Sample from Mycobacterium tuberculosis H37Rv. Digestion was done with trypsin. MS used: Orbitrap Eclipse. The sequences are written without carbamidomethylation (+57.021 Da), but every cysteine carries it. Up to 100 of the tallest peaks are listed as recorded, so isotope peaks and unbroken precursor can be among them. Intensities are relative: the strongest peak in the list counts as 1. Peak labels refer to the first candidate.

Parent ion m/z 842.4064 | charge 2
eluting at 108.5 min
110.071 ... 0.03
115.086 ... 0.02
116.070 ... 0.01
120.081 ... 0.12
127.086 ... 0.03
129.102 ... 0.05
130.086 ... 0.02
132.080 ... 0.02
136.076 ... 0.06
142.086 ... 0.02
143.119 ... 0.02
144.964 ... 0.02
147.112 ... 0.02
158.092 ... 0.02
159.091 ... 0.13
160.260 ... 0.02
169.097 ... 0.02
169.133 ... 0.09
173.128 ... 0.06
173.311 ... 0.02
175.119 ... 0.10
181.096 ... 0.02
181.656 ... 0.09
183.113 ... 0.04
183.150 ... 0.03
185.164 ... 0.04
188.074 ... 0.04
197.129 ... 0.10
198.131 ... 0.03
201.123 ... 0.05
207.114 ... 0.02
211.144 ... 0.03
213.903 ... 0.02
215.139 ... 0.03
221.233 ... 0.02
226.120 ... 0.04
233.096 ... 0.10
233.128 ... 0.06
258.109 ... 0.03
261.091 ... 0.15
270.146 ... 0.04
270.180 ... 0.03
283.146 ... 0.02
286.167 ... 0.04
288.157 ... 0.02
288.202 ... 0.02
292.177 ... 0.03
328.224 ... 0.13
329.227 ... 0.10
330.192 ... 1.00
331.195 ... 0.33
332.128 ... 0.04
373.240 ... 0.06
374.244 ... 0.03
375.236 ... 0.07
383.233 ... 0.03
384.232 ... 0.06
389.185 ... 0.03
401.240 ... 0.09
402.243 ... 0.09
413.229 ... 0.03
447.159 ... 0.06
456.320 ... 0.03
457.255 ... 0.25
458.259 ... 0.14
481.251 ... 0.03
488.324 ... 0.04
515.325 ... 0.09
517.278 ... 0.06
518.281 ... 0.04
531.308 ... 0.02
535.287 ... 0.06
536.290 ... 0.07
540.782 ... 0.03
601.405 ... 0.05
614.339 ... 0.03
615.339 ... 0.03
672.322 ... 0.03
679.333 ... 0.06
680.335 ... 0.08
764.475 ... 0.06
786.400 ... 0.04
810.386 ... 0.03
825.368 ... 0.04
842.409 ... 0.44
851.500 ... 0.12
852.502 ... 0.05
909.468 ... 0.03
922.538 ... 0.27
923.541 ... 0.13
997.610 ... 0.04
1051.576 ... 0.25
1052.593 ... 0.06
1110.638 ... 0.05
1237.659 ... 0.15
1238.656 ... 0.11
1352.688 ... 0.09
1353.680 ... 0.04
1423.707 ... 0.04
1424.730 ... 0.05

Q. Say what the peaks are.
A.
175.119 → y1
288.202 → y2
375.236 → y3
488.324 → y4
601.405 → y5
764.475 → y6
851.500 → y7
922.538 → y8
1051.576 → y9
1237.659 → y10
1352.688 → y11
261.091 → b2
332.128 → b3
447.159 → b4
158.092 → y1-NH3
233.096 → a2
842.409 → precursor++
136.076 → imm(Y)
159.091 → imm(W)
852.502 → y7 iso1
923.541 → y8 iso1
1238.656 → y10 iso1
1353.680 → y11 iso1

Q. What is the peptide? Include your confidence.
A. MEADWEASYLLSLR
Probability correct: 99%